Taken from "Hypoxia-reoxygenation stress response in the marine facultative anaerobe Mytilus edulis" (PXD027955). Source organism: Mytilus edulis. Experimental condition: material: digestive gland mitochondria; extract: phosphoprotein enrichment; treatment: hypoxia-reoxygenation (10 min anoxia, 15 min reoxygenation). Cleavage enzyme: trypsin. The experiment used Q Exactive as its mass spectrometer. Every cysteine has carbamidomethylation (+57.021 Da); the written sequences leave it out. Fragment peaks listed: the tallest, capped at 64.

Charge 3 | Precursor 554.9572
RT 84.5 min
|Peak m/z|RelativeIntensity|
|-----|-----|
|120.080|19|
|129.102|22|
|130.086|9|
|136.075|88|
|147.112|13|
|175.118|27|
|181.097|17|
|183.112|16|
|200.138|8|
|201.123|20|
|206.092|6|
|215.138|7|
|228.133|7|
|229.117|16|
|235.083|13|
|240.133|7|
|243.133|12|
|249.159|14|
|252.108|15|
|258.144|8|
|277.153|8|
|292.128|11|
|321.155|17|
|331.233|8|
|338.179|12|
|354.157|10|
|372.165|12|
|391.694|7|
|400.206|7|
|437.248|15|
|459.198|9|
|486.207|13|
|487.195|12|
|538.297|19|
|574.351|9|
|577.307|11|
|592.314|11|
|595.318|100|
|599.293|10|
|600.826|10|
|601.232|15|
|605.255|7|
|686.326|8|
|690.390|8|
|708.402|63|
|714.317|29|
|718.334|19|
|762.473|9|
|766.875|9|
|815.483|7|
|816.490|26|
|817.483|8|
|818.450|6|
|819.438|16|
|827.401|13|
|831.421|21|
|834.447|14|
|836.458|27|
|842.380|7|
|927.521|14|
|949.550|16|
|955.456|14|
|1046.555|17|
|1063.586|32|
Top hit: LDSFHNIQLGTVYR [almost certain]
Calculated mass: 1661.8526 Da | Precursor error: -1.7 ppm | Explained intensity: 67% | Residues whose order the peaks leave open: L1-D2, S3-F4
Assigned peaks: y1 175.12, y2 338.18, y3 437.25, y4 538.30, y5 595.32, y6 708.40, y7 836.46, y8 949.55, y9 1063.59, y10²⁺ 600.83, b2 229.12, b6 714.32, b7 827.40, b8 955.46, y2-NH3 321.16, y5-H2O 577.31, y6-H2O 690.39, y7-H2O 818.45, y7-NH3 819.44, y9-NH3 1046.56, y10-NH3²⁺ 592.31, y13-NH3²⁺ 766.88, a2 201.12, a6 686.33, NI-CO internal 200.14, NI internal 228.13, GTV-H2O internal 240.13, HN internal 252.11, GTV internal 258.14, SFH-H2O internal 354.16, SFH internal 372.17, SFHN internal 486.21, DSFH internal 487.20, F immonium 120.08, Y immonium 136.08